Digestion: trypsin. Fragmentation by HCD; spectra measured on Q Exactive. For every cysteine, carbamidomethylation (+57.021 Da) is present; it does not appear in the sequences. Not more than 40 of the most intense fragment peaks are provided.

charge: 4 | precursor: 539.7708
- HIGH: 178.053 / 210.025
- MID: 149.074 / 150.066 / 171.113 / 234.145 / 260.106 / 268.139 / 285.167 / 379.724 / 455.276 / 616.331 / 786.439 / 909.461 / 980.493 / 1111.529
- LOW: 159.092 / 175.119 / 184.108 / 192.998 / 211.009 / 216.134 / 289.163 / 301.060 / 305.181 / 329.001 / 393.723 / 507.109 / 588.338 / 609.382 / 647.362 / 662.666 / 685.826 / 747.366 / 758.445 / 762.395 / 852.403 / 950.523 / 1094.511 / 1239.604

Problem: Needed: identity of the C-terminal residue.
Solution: Lysine, K.

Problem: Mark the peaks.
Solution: 234.145 y2; 305.181 y3; 647.362 y5; 762.395 y6; 909.461 y7; 980.493 y8; 1111.529 y9; 1239.604 y10; 685.826 y11 2+; 662.666 y16 3+; 171.113 b2; 455.276 b4; 786.439 b7; 393.723 b7 2+; 216.134 y2-H2O; 1094.511 y9-NH3; 758.445 a7; 159.092 imm(W)

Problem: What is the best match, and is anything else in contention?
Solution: GIQRPPHMQMAFDRWASK (very strong, 99%)

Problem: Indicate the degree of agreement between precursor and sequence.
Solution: By calculation the m/z is 539.7715, which means an error of -1.2 ppm.

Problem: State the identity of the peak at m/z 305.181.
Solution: Peak at m/z 305.181, assigned y3: the last 3 residues (ASK), charge 1+.

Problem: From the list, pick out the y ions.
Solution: y2, y3, y5, y6, y7, y8, y9, y10, y11 and y16.